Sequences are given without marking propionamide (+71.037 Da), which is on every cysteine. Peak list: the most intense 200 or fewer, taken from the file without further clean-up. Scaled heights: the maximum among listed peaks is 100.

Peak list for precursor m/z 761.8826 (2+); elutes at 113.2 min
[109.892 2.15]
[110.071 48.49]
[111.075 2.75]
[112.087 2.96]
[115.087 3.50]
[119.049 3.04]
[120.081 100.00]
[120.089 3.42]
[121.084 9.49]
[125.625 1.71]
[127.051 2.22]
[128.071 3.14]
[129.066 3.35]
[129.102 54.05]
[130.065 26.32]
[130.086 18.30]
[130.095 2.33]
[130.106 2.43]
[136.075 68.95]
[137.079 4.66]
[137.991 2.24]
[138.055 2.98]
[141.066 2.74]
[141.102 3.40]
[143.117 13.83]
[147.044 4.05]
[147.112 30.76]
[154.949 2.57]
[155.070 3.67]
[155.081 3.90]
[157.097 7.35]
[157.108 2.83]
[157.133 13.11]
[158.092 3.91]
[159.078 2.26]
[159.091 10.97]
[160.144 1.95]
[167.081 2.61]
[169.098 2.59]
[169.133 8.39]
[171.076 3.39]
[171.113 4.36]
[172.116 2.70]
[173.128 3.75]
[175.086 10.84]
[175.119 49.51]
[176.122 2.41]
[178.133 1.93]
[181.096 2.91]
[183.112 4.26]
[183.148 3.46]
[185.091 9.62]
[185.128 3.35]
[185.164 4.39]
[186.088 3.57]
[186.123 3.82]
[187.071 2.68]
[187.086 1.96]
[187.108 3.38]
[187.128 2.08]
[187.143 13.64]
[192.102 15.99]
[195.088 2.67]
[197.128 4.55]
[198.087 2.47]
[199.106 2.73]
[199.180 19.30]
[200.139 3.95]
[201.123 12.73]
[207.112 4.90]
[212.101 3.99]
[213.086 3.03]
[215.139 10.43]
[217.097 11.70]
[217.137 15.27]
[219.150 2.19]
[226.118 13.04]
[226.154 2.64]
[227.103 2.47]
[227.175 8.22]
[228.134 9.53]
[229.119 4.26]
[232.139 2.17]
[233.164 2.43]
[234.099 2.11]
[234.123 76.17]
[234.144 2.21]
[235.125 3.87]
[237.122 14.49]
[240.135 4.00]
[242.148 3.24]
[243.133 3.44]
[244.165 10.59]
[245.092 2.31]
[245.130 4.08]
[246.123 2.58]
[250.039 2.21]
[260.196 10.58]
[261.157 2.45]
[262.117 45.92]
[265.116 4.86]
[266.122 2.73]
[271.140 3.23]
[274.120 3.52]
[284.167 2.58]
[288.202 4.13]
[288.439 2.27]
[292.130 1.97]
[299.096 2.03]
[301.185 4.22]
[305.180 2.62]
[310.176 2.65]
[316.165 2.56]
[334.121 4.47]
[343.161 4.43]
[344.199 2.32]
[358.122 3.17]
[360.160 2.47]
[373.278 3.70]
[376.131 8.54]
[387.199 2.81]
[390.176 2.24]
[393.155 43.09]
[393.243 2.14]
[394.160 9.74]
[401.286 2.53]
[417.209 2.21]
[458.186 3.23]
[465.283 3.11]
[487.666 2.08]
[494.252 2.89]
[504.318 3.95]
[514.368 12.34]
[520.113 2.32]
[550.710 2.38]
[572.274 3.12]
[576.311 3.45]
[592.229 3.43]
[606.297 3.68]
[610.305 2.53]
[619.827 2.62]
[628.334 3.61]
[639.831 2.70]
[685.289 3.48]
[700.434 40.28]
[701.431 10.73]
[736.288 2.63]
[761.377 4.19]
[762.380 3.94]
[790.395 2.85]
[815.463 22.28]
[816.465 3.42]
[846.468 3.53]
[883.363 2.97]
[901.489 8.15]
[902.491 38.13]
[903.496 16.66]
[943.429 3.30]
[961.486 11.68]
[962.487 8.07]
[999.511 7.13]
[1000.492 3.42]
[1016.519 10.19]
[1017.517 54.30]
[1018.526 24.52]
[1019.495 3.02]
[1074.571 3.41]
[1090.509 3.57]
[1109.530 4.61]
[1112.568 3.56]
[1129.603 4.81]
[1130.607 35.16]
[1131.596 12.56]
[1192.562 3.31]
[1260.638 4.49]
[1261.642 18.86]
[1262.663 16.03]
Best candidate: NFMLDSN[Deamidated]GELLIR
Confidence in the match: 99%
Precursor mass error: +0.6 ppm; Bond coverage: 10 of 12; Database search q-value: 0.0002; Protein: Contactin-1 (CNTN1, Q12860); Residues: 559-571; Precursor neutral mass: 1521.751 Da; Order not fixed by the main ion series: N1-F2, G8-E9
Fragment annotation: 175.119 -> y1, 288.202 -> y2, 401.286 -> y3, 514.368 -> y4, 700.434 -> y6, 815.463 -> y7, 902.491 -> y8, 1017.517 -> y9, 1130.607 -> y10, 1261.642 -> y11, 262.117 -> b2, 393.155 -> b3, 157.108 -> y1-H2O, 158.092 -> y1-NH3, 999.511 -> y9-H2O, 1000.492 -> y9-NH3, 245.092 -> b2-NH3, 376.131 -> b3-NH3, 234.123 -> a2, 159.078 -> internal GE-CO, 187.071 -> internal GE, 199.180 -> internal LL-CO, 201.123 -> internal LD-CO, 215.139 -> internal EL-CO, 217.137 -> internal ML-CO, 227.175 -> internal LL, 229.119 -> internal LD, 243.133 -> internal EL, 245.130 -> internal ML, 360.160 -> internal MLD, 112.087 -> immonium R-NH3, 120.081 -> immonium F, 121.084 -> immonium F iso1, 176.122 -> y1 iso1, 235.125 -> a2 iso1, 394.160 -> b3 iso1, 701.431 -> y6 iso1, 816.465 -> y7 iso1, 903.496 -> y8 iso1, 1018.526 -> y9 iso1

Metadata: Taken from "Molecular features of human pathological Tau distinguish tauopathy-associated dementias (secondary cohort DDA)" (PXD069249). Sample from Homo sapiens. Experimental condition: material: brain tissue, Brodmann area 39; extract: sarkosyl-insoluble fraction; clinical group: corticobasal degeneration. Proteins were proteolysed with trypsin. The instrument in this experiment was Q Exactive HF; ions were fragmented by HCD.